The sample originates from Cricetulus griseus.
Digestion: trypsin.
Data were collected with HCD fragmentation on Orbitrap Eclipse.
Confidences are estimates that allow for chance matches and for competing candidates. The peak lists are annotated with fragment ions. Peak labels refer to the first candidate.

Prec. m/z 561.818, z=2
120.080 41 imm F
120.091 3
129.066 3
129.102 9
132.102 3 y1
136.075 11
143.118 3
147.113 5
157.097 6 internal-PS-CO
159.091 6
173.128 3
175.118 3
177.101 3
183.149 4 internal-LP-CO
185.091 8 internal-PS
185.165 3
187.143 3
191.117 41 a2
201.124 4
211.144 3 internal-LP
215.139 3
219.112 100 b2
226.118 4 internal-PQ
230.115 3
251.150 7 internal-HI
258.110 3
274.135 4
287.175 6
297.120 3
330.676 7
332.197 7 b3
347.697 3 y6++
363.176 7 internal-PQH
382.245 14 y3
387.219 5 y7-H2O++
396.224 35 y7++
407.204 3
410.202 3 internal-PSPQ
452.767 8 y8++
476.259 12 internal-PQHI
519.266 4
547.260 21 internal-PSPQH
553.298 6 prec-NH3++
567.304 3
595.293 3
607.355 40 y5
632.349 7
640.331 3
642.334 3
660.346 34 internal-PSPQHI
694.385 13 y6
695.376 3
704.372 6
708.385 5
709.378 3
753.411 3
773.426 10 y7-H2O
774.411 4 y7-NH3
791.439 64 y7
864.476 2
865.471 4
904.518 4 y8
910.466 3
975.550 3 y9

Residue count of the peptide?
It has 10 residues.

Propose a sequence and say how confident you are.
FALPSPQHIL (0.99)

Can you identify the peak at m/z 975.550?
Assignment for m/z 975.550: y9, i.e. the last 9 residues (ALPSPQHIL), charge 1+.

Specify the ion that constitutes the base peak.
m/z 219.112: b2, the first 2 residues (FA), charge 1+.

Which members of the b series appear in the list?
b2 and b3.

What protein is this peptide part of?
NADH-cytochrome b5 reductase (H671_2g7251, A0A061IGK9), residues 96 to 105 (shared; other genes: 1).